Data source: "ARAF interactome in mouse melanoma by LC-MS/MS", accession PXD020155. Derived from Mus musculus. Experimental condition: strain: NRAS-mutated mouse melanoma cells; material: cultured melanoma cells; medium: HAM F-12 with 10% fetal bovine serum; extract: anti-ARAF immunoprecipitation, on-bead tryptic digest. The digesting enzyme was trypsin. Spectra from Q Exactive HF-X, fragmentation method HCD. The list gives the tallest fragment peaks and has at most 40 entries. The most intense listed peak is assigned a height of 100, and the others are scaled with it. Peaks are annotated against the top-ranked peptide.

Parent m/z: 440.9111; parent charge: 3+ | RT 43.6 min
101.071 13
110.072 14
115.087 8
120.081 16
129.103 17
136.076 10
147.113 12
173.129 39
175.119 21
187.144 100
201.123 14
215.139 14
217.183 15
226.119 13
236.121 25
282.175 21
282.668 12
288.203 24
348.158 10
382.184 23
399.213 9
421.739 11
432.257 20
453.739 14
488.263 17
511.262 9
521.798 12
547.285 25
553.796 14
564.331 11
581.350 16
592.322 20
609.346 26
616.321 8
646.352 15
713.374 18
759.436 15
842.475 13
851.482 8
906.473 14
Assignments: [(147.113, "y1 +K"), (432.257, "y3 +ER"), (547.285, "y4 +D"), (646.352, "y5 +V"), (759.436, "y6 +L"), (906.473, "y7 +M[+15.9949]"), (453.739, "y7 2+"), (553.796, "y9 2+ +TV"), (215.139, "b2 +TL"), (129.103, "y1-H2O"), (842.475, "y7-CH4SO"), (421.739, "y7-CH4SO 2+"), (521.798, "y9-CH4SO 2+"), (187.144, "a2"), (348.158, "int. TVM[+15.9949]")]
Peptide: TLTVM[+15.9949]LVDERK, 0.99
Explained intensity: 43%
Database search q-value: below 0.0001
Taxon: Mus musculus
Observed mass: 1319.711 Da
Residues whose order the peaks leave open: T1-L2, T3-V4, E9-R10